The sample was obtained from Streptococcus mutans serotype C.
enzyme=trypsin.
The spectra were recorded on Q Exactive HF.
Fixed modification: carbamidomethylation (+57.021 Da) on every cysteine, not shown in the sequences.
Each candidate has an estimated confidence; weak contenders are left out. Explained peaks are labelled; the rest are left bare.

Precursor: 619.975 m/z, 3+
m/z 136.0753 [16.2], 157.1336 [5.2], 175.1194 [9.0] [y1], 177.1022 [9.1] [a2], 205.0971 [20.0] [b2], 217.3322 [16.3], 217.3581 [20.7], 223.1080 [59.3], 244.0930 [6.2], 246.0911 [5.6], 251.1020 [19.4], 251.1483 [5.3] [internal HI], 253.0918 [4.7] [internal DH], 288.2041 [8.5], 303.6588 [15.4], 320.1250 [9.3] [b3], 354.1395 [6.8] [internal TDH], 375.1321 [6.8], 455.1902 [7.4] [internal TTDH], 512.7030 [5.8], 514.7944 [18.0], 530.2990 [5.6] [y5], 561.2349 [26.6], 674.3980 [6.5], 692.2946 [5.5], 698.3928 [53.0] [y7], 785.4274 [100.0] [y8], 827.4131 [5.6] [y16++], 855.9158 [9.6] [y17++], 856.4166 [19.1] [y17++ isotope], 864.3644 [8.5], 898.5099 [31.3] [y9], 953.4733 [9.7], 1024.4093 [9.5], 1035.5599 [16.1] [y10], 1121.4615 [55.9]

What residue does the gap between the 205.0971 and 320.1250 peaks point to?
Measured gap 115.0279 versus residue mass 115.0269: a match to aspartate (D).

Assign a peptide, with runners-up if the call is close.
  FGDSVTTDHISPAGNIAR [0.99]

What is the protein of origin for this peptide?
Aconitate hydratase A (acn, Q59938), residues 666 to 683.

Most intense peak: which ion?
The ion observed at m/z 785.4274 is y8. It represents the last 8 residues (SPAGNIAR), charge 1+.

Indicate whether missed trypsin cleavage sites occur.
Zero.

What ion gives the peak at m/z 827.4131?
The m/z 827.4131 peak is y16++, meaning the last 16 residues (DSVTTDHISPAGNIAR), charge 2+.